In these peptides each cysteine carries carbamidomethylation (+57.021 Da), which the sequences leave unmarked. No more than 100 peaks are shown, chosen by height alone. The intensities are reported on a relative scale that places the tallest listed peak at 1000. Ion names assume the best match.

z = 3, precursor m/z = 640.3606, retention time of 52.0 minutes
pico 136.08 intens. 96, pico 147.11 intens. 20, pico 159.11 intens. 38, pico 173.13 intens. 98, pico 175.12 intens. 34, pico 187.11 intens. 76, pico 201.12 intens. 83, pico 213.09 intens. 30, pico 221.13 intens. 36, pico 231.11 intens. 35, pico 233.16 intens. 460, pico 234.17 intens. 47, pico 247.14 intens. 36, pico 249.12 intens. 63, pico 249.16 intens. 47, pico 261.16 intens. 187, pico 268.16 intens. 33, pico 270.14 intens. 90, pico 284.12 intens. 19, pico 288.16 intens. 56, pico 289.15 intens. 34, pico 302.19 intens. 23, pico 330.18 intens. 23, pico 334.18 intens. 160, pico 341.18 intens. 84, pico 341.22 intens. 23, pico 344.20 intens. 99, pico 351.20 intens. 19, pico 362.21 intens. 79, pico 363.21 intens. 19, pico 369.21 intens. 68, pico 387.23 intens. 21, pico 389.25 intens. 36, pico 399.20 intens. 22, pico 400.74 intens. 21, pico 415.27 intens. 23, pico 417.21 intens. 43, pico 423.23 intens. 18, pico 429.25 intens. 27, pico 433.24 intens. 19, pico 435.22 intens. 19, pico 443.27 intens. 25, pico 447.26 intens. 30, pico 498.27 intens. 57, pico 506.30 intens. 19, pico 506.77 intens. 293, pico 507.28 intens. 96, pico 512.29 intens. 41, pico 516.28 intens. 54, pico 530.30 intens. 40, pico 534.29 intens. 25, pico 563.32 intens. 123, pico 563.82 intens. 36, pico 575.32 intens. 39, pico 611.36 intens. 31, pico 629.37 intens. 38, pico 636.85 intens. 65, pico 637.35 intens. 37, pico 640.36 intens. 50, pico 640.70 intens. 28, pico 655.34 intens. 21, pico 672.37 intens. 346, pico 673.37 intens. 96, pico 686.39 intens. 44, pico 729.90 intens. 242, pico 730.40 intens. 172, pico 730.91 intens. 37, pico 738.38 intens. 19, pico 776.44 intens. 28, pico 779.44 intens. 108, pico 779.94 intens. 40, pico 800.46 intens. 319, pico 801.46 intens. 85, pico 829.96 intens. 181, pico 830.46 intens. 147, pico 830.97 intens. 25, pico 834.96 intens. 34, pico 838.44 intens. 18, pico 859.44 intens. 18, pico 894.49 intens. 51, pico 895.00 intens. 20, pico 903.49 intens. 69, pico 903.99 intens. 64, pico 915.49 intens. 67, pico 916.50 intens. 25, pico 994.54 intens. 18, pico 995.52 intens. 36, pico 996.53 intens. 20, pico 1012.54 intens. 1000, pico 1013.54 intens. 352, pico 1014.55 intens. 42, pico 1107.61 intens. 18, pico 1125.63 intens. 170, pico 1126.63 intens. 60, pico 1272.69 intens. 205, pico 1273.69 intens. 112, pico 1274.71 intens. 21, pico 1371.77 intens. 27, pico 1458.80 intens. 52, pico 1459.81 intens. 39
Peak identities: 175.12 y1 +R, 389.25 y3 +LT, 575.32 y5 +GE, 672.37 y6 +P, 800.46 y7 +K, 400.74 y7²⁺, 915.49 y8 +D, 1012.54 y9 +P, 506.77 y9²⁺, 1125.63 y10 +L, 563.32 y10²⁺, 1272.69 y11 +F, 636.85 y11²⁺, 1371.77 y12 +V, 686.39 y12²⁺, 1458.80 y13 +S, 729.90 y13²⁺, 779.44 y14²⁺ +V, 829.96 y15²⁺ +T, 903.49 y16²⁺ +F, 261.16 b2 +IF, 362.21 b3 +T, 655.34 y6-NH3, 994.54 y9-H2O, 995.52 y9-NH3, 1107.61 y10-H2O, 894.49 y16-H2O²⁺, 344.20 b3-H2O, 443.27 b4-H2O, 530.30 b5-H2O, 629.37 b6-H2O, 776.44 b7-H2O, 233.16 a2, 640.36 precursor³⁺, 159.11 int(VS-CO), 173.13 int(TV-CO), 187.11 int(VS), 201.12 int(TV), 213.09 int(PD), 221.13 int(FT-CO), 231.11 int(FT-H2O), 247.14 int(VF), 249.12 int(FT), 270.14 int(TVS-H2O), 284.12 int(PGE), 288.16 int(TVS), 334.18 int(SVF), 341.18 int(PDK), 387.23 int(TVSV), 433.24 int(VSVF), 435.22 int(FTVS), 447.26 int(SVFL), 234.17 a2 iso1, 363.21 b3 iso1, 507.28 y9²⁺ iso1, 563.82 y10²⁺ iso1, 637.35 y11²⁺ iso1, 640.70 precursor³⁺ iso1, 673.37 y6 iso1, 730.40 y13²⁺ iso1, 730.91 y13²⁺ iso2, 779.94 y14²⁺ iso1, 801.46 y7 iso1, 830.46 y15²⁺ iso1, 895.00 y16-H2O²⁺ iso1, 903.99 y16²⁺ iso1, 996.53 y9-NH3 iso1, 1013.54 y9 iso1, 1014.55 y9 iso2, 1126.63 y10 iso1, 1273.69 y11 iso1, 1459.81 y13 iso1
Best hit: IFTVSVFLPDKPGELTR
Match confidence: firm, 99%
Close rivals: nothing close
Theoretical neutral mass: 1918.0564 Da; Matched intensity: 89%; Cleavages seen: 14 of 16; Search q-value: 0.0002; Protein match: L-threonine dehydratase catabolic TdcB (ilvA, B0M9W3); Stretches of unproven order: G13-E14, L15-T16

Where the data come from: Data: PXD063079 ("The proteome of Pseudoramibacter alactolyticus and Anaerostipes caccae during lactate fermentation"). The study covers Anaerostipes caccae and Pseudoramibacter alactolyticus. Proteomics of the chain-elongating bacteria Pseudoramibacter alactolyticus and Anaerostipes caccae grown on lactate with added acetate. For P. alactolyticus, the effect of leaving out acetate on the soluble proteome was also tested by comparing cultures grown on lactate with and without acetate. Experimental condition: material: cells; time: mid-exponential phase. Proteolytic enzyme: trypsin. Instrument used: Q Exactive. Fragmentation used: HCD.